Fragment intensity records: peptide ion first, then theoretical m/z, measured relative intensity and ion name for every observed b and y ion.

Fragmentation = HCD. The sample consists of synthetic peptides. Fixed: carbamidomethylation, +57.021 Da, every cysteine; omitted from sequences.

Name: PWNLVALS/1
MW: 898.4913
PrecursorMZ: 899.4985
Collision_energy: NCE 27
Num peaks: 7
219.134 90 y2
284.139 180 b2
398.182 839 b3
511.266 999 b4
610.335 639 b5
681.372 529 b6
794.456 270 b7

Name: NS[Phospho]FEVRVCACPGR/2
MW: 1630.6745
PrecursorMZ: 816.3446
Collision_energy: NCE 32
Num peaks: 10
175.119 260 y1
329.193 200 y3
488.234 130 y8(2+)
489.224 100 y4
537.768 999 y9(2+)
560.261 120 y5
602.290 120 y10(2+)
675.824 470 y11(2+)
720.292 270 y6
819.360 310 y7

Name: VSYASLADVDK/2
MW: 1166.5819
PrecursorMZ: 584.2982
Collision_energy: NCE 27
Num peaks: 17
147.113 30 y1
187.108 390 b2
262.140 70 y2
350.171 140 b3
361.208 80 y3
421.208 100 b4
476.235 120 y4
491.248 180 y9(2+)
508.240 20 b5
534.764 30 y10(2+)
547.272 280 y5
660.356 230 y6
747.388 999 y7
807.388 10 b8
818.425 799 y8
981.489 709 y9
1068.521 509 y10

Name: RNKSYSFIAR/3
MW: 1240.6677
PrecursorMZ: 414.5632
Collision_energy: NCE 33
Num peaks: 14
175.119 639 y1
243.643 130 b4(2+)
246.156 380 y2
271.151 150 b2
325.174 30 b5(2+)
359.240 639 y3
399.246 260 b3
486.278 170 b4
506.309 599 y4
593.341 999 y5
649.342 50 b5
736.374 50 b6
756.404 210 y6
843.436 80 y7

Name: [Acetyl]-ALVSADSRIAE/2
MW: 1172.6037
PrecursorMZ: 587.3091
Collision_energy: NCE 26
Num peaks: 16
148.060 210 y1
219.098 180 y2
227.139 629 b2
326.207 390 b3
332.182 30 y3
413.239 90 b4
421.722 60 b8(2+)
474.243 160 y9(2+)
575.315 180 y5
690.342 210 y6
761.379 240 y7
842.437 100 b8
848.411 999 y8
947.479 90 y9
955.521 190 b9
1026.558 150 b10

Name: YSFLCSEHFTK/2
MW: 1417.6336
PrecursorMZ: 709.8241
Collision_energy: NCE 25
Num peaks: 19
147.113 170 y1
248.160 170 y2
251.103 190 b2
395.229 160 y3
398.171 270 b3
454.700 60 y7(2+)
511.255 180 b4
532.288 130 y4
584.776 809 y9(2+)
628.292 390 y10(2+)
661.330 60 y5
748.362 380 y6
908.393 999 y7
1021.477 589 y8
1024.419 70 b8
1168.546 270 y9
1171.488 60 b9
1255.578 140 y10
1272.535 60 b10

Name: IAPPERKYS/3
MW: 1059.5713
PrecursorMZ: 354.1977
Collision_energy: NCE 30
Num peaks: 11
106.050 20 y1
185.128 130 b2
269.113 20 y2
390.206 509 y6(2+)
397.208 10 y3
438.732 809 y7(2+)
474.251 50 y8(2+)
553.309 40 y4
682.352 70 y5
779.405 999 y6
876.457 20 y7

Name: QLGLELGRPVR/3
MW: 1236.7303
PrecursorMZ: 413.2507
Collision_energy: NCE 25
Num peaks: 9
175.119 30 y1
242.150 20 b2
292.685 80 y5(2+)
349.227 170 y6(2+)
371.240 30 y3
413.748 659 y7(2+)
470.290 70 y8(2+)
498.801 999 y9(2+)
555.343 100 y10(2+)

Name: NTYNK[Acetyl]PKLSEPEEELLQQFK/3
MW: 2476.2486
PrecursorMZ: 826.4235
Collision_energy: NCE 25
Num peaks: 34
147.113 60 y1
216.098 230 b2
294.181 80 y2
379.161 60 b3
422.240 100 y3
493.204 50 b4
550.298 220 y4
609.312 60 b10(2+)
630.827 999 y10(2+)
657.838 20 b11(2+)
663.382 230 y5
695.348 10 y11(2+)
722.359 40 b12(2+)
776.466 200 y6
786.881 60 b13(2+)
851.402 140 b14(2+)
859.454 10 y14(2+)
905.509 170 y7
907.980 480 y15(2+)
964.486 40 b16(2+)
993.033 120 y16(2+)
1001.541 40 b8
1028.515 30 b17(2+)
1034.552 180 y8
1050.055 350 y17(2+)
1088.573 30 b9
1131.586 450 y18(2+)
1163.594 70 y9
1166.079 20 b19(2+)
1182.110 30 y19(2+)
1217.616 340 b10
1260.647 280 y10
1476.722 30 y12
1589.806 10 y13

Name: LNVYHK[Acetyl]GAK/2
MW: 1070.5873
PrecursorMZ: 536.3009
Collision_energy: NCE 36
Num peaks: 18
147.113 130 y1
218.150 50 y2
228.134 999 b2
275.171 120 y3
291.672 80 y5(2+)
327.203 120 b3
373.203 110 y6(2+)
422.737 70 y7(2+)
427.730 60 b7(2+)
445.277 599 y4
479.759 80 y8(2+)
582.336 589 y5
627.325 60 b5
745.399 789 y6
797.430 10 b6
844.468 380 y7
854.452 70 b7
958.510 190 y8

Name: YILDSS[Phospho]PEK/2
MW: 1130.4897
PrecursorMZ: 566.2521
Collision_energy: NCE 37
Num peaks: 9
147.113 280 y1
276.155 80 y2
277.155 310 b2
373.208 999 y3
627.239 140 y5
742.266 220 y6
855.350 430 y7
856.349 140 b7
968.434 50 y8

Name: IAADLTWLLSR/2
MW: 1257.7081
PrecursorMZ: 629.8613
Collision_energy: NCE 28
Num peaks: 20
175.119 50 y1
185.128 869 b2
256.166 160 b3
262.151 200 y2
371.193 400 b4
375.235 220 y3
444.769 10 y7(2+)
484.277 90 b5
488.319 260 y4
537.801 20 y9(2+)
573.319 10 y10(2+)
585.324 50 b6
674.398 529 y5
771.404 40 b7
775.446 809 y6
884.488 30 b8
888.530 330 y7
1003.557 400 y8
1074.594 999 y9
1145.631 390 y10

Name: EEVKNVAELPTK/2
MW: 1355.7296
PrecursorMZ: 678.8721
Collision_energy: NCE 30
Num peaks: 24
147.113 170 y1
248.160 130 y2
259.092 440 b2
345.213 999 y3
358.161 80 b3
385.706 10 b7(2+)
450.227 30 b8(2+)
458.297 340 y4
486.256 20 b4
500.295 240 y9(2+)
549.830 280 y10(2+)
587.340 80 y5
600.299 70 b5
614.351 50 y11(2+)
658.377 340 y6
699.367 70 b6
757.445 230 y7
770.404 30 b7
871.488 639 y8
899.447 100 b8
999.583 290 y9
1012.531 150 b9
1098.652 100 y10
1210.631 10 b11

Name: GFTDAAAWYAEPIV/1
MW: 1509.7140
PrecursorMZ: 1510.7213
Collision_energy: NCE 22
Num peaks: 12
328.223 30 y3
563.246 30 b6
634.283 110 b7
691.366 60 y6
820.362 240 b8
877.445 140 y7
948.483 30 y8
983.426 240 b9
1054.463 270 b10
1183.505 999 b11
1280.558 30 b12
1393.642 90 b13